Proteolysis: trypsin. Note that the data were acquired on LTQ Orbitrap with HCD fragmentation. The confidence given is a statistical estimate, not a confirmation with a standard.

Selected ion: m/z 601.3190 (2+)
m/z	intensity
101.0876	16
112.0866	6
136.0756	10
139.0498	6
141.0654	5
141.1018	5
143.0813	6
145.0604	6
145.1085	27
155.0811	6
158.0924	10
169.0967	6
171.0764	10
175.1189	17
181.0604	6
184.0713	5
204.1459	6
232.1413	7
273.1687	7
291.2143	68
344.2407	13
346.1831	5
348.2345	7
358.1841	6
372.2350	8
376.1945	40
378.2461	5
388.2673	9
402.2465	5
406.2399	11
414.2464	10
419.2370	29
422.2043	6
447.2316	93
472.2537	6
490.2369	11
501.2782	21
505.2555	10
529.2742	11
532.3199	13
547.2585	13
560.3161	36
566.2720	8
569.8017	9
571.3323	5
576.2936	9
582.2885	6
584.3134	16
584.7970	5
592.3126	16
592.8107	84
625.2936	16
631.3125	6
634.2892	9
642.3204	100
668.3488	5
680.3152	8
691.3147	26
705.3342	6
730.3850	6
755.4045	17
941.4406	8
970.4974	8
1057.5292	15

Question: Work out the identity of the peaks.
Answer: 175.1189 [y(1)] | 472.2537 [y(4)] | 529.2742 [y(5)] | 642.3204 [y(6)] | 755.4045 [y(7)] | 970.4974 [y(10)] | 232.1413 [b(1)] | 376.1945 [b(3)] | 447.2316 [b(4)] | 560.3161 [b(5)] | 730.3850 [b(7)] | 158.0924 [y(1)-NH3] | 625.2936 [y(6)-NH3] | 358.1841 [b(3)-H2O] | 204.1459 [a(1)] | 419.2370 [a(4)] | 532.3199 [a(5)] | 592.3126 [prec-H2O^2] | 592.8107 [prec-NH3^2] | 141.1018 [int(PA-CO)] | 143.0813 [int(P(+15.99)G-CO)] | 145.0604 [int(SG)] | 155.0811 [int(GP)] | 169.0967 [int(PA)] | 171.0764 [int(P(+15.99)G)] | 112.0866 [R-NH3 immonium] | 145.1085 [intact tag]

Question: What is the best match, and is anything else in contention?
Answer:
* (+144.10)-SSGALP(+15.99)GPAER	highly likely, 90%

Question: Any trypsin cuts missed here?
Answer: Zero.

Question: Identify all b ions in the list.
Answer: b1, b3, b4, b5 and b7.

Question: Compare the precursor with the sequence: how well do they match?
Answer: Calculation gives m/z 601.3183, hence an error of +1.2 ppm.